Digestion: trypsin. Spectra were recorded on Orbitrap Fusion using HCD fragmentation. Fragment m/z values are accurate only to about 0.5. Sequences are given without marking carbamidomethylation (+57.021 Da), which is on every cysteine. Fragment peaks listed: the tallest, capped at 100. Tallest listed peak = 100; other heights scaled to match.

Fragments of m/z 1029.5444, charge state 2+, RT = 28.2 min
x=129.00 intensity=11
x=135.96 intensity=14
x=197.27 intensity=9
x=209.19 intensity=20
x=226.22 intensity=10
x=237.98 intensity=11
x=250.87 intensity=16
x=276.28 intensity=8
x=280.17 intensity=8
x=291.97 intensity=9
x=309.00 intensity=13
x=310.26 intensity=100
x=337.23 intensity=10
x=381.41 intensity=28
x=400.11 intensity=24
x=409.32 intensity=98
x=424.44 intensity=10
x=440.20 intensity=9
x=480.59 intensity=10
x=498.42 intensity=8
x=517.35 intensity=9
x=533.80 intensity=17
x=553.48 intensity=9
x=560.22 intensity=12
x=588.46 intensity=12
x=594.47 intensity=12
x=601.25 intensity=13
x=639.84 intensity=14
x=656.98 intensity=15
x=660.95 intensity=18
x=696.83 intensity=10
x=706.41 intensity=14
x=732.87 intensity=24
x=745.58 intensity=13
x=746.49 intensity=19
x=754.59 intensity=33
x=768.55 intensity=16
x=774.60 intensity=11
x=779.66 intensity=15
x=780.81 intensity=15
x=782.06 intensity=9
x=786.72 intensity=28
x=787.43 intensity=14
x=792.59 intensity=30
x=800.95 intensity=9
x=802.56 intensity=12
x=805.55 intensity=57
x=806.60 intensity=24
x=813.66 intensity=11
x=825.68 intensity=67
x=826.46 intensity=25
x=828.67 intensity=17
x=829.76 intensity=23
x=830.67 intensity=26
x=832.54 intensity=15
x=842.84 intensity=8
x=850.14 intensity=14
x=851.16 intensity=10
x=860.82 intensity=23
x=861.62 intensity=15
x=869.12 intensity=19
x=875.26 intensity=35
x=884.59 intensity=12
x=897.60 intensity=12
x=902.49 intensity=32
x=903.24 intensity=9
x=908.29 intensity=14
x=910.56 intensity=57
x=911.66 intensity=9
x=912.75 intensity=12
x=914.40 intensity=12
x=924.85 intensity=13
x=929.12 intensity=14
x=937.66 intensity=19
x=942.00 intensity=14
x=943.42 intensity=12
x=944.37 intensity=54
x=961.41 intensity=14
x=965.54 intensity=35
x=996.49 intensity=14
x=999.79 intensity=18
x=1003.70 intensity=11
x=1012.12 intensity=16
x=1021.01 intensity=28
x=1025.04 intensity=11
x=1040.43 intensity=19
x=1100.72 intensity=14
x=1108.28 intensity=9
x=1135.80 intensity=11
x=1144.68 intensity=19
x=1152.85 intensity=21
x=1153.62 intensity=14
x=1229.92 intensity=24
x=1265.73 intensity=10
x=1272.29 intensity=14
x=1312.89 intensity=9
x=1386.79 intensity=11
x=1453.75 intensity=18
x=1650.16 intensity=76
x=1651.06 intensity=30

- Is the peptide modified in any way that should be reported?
  No, there is none to report.

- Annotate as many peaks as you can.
  y2 = 276.28; b3 = 310.26; a4 = 381.41; b4 = 409.32; y6 = 768.55; y14++ = 825.68; y15++ = 875.26; b11-H2O = 1144.68; y9 = 1152.85; y12 = 1453.75; y14 = 1650.16; y14 M+1 = 1651.06

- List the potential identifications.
  ATHVPVGEDQKQHLELTR
Posterior probability: 95%

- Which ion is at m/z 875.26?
  m/z 875.26, ion y15++, the last 15 residues (VPVGEDQKQHLELTR), charge 2+.

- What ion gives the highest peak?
  Identity of m/z 310.26: b3 - the first 3 residues (ATH), charge 1+.